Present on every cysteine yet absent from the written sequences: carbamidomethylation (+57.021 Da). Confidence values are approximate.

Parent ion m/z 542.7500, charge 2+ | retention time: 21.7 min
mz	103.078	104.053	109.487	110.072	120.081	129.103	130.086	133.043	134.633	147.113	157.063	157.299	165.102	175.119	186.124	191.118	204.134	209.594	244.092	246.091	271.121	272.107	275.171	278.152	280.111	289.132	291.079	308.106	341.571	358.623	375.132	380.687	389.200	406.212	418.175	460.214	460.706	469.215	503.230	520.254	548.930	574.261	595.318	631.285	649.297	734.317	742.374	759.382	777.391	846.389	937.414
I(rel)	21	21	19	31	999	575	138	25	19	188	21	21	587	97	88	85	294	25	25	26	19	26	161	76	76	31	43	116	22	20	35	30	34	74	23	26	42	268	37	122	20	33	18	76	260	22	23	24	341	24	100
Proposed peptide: FCKENMAGK, 0.99
Chemical formula: C45H73N13O14S2; Calculated mass: 1083.4841 Da; Mass error: +1.2 ppm; Share of listed intensity explained: 77%; Bonds covered: 8 of 8; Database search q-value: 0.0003; Protein match: Signal transducer and activator of transcription 3 (STAT3, P40763); Residues: 549-557; Protein's organism: Homo sapiens
Matched peaks: imm(M) at 104.053 | imm(F) at 120.081 | y1-H2O at 129.103 | y1-NH3 at 130.086 | imm(C(cam)) at 133.043 | y1 at 147.113 | y2-H2O at 186.124 | y2 at 204.134 | internal EN at 244.092 | internal NM at 246.091 | y3 at 275.171 | a2 at 280.111 | internal CK at 289.132 | b2 at 308.106 | internal ENM at 375.132 | y7-NH3++ at 380.687 | y7++ at 389.200 | y4 at 406.212 | internal CKE at 418.175 | y8-H2O++ at 460.214 | y8-NH3++ at 460.706 | y8++ at 469.215 | y5-NH3 at 503.230 | y5 at 520.254 | y6-H2O at 631.285 | y6 at 649.297 | y7-H2O at 759.382 | y7 at 777.391 | y8 at 937.414

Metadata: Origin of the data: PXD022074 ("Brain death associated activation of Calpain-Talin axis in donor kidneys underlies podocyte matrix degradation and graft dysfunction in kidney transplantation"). Sample: Homo sapiens. Sample details: run type: fraction series; material: kidney cortex biopsy, pooled; fraction: gel slice 08. Cleavage enzyme: trypsin. Run on Q Exactive HF.